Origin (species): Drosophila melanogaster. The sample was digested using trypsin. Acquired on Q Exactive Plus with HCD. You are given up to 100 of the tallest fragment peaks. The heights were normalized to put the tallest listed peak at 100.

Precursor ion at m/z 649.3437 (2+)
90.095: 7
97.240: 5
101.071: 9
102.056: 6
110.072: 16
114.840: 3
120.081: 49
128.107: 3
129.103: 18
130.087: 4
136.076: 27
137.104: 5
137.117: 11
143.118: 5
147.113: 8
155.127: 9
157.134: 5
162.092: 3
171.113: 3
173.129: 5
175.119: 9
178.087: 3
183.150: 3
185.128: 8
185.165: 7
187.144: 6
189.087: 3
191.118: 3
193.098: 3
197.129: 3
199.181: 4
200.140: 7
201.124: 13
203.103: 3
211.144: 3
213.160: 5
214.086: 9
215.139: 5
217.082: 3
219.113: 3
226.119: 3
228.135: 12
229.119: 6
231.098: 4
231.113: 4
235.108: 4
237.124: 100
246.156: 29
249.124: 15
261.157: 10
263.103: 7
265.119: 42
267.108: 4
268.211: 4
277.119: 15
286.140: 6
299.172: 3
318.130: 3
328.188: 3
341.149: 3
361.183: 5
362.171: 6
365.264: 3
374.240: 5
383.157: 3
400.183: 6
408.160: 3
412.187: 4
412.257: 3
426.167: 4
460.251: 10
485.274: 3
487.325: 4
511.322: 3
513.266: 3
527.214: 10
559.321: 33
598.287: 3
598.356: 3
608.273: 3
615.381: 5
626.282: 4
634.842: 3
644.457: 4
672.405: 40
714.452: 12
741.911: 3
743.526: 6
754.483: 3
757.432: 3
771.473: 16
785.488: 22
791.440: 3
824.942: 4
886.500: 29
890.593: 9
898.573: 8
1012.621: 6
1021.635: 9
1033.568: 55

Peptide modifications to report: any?
No, none.

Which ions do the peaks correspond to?
175.119 y1+, 246.156 y2+, 361.183 y3+, 460.251 y4+, 559.321 y5+, 672.405 y6+, 771.473 y7+, 886.500 y8+, 1033.568 y9+, 265.119 b2+, 412.187 b3+, 527.214 b4+, 626.282 b5+, 608.273 b5-H2O+, 237.124 a2+, 598.287 a5+, 185.165 int(VI-CO), 213.160 int(VI), 235.108 int(FD-CO), 263.103 int(FD), 328.188 int(DVI), 362.171 int(FDV), 426.167 int(YFD), 120.081 immonium F, 136.076 immonium Y

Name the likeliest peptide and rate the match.
#1 TYFDVIVVDAR [secure]
Likely interfering peptide: GDINLAVQLLNK, charge 2, m/z 649.38; its peaks: 147.113 y1+, 261.157 y2+, 286.140 b3+, 374.240 y3+, 400.183 b4+, 487.325 y4+, 513.266 b5+, 615.381 y5+, 714.452 y6+, 785.488 y7+, 898.573 y8+, 1012.621 y9+